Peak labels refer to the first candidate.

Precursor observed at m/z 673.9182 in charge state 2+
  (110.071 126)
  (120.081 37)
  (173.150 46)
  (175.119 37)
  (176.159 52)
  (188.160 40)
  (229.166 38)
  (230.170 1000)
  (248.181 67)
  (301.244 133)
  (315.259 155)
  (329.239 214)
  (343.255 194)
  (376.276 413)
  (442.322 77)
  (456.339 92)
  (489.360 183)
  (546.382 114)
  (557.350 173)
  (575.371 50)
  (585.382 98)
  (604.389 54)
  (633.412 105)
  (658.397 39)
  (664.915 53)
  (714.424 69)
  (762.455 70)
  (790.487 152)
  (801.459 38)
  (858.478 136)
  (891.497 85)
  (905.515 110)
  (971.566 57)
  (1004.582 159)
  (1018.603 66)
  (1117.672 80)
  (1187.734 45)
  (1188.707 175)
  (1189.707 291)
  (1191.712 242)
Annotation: 230.17 = intact tag, 376.28 = y1, 343.26 = b1, 489.36 = y2, 1004.58 = y7, 315.26 = a1, 858.48 = b6, 546.38 = y3, 633.41 = y4, 585.38 = b3, 456.34 = b2, 891.50 = y6, 762.46 = y5, 714.42 = b4, 971.57 = b7, 664.92 = prec-H2O(2+), 801.46 = b5
Matches:
- (+229.16)-ILEESGLK(+229.16) 99%
Modifications: a TMT 6/10/11-plex tag on the N-terminus and a TMT 6/10/11-plex tag on K8; Theoretical neutral mass: 1345.8223 Da; Error: -0.3 ppm; Cleavages seen: 7 of 7; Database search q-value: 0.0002; Neutral mass: 1345.822 Da; Order not shown by the fragments: none

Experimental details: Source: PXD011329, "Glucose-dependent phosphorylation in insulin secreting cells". The sample derives from Rattus norvegicus. Sample conditions: strain: INS-1E; material: cell lysate; medium: Krebs-Ringer bicarbonate HEPES buffer; multiplexed conditions: high glucose 16.7 mM and low glucose 2.5 mM at 5, 30 and 60 min. The digesting enzyme was trypsin. Instrument used: LTQ Orbitrap Elite.